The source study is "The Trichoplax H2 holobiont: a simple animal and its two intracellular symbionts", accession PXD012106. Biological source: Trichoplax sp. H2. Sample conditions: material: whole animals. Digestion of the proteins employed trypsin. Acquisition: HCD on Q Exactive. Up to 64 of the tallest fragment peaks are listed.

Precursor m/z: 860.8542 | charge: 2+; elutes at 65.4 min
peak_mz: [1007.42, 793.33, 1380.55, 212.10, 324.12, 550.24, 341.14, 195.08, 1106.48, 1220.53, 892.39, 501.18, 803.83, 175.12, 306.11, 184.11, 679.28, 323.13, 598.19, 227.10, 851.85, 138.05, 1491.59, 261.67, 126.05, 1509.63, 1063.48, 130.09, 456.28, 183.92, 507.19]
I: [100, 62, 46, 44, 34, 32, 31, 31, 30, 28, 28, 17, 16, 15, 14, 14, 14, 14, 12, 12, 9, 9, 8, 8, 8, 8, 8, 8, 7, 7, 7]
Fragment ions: [(175.12, "y1 +R"), (550.24, "y4 +C[+57.0215]NT"), (679.28, "y5 +E"), (793.33, "y6 +N"), (892.39, "y7 +V"), (1007.42, "y8 +D"), (1106.48, "y9 +V"), (1220.53, "y10 +N"), (1380.55, "y11 +C[+57.0215]"), (803.83, "y13^2 +PE"), (212.10, "b2 +NP"), (341.14, "b3 +E"), (501.18, "b4 +C[+57.0215]"), (1491.59, "y12-H2O"), (195.08, "b2-NH3"), (323.13, "b3-H2O"), (324.12, "b3-NH3"), (598.19, "b5-NH3"), (184.11, "a2"), (851.85, "parent-H2O^2"), (227.10, "internal PE")]
Best hit: NPEC[+57.0215]NVDVNEC[+57.0215]NTR [very strong, 99%]
Formula: C65H105N23O28S2; Monoisotopic mass: 1719.6941 Da; Error: -0.1 ppm; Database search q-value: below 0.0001; Measured neutral mass: 1719.694 Da; Residues the ladder does not order: C11-T13